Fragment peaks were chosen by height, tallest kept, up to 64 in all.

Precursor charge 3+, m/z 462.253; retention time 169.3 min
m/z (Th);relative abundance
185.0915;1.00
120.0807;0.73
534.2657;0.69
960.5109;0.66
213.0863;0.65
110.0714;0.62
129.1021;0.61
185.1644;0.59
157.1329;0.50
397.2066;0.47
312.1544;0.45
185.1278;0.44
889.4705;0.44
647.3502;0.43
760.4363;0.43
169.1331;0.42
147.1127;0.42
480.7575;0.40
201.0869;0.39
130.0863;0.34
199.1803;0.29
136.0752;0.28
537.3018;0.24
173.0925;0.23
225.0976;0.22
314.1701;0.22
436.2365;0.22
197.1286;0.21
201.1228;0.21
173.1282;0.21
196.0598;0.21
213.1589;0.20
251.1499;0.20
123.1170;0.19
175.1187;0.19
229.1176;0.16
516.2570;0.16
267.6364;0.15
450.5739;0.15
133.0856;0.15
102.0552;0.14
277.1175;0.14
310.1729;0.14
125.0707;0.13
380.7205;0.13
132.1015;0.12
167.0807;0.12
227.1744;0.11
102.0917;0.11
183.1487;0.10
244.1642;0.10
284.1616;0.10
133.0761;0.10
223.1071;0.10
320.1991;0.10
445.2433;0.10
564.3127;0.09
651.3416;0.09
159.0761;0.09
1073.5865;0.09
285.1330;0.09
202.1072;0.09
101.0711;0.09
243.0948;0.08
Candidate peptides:
1. DPVLAELLHSYK [99%]
Mods: none; Chemical formula: C64H101N15O19; Theoretical neutral mass: 1383.7398 Da; Matched intensity: 77%; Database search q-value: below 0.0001; Taxon: Danio rerio; Observed mass: 1383.737 Da; Order not fixed by the main ion series: D1-P2
Annotated peaks: 102.0552 [E immonium], 110.0714 [H immonium], 129.1021 [y1-H2O], 130.0863 [y1-NH3], 136.0752 [Y immonium], 147.1127 [y1], 157.1329 [internal LA-CO], 169.1331 [internal PV-CO], 173.0925 [internal AE-CO], 185.0915 [a2], 185.1278 [internal LA], 185.1644 [internal VL-CO], 197.1286 [internal PV], 199.1803 [internal LL-CO], 201.0869 [internal AE], 213.0863 [b2], 213.1589 [internal VL], 225.0976 [internal HS], 227.1744 [internal LL], 251.1499 [internal LH], 267.6364 [y4++], 284.1616 [a3], 310.1729 [y2], 312.1544 [b3], 314.1701 [internal LAE], 380.7205 [y6++], 397.2066 [y3], 436.2365 [y7-H2O++], 445.2433 [y7++], 480.7575 [y8++], 516.2570 [y4-H2O], 534.2657 [y4], 537.3018 [y9++], 647.3502 [y5], 760.4363 [y6], 889.4705 [y7], 960.5109 [y8], 1073.5865 [y9]

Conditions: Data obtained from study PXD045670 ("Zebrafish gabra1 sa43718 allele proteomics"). Source organism: Danio rerio. Conditions of this sample: material: whole brain homogenate. Protein digestion was performed with trypsin. Data were collected on Q Exactive.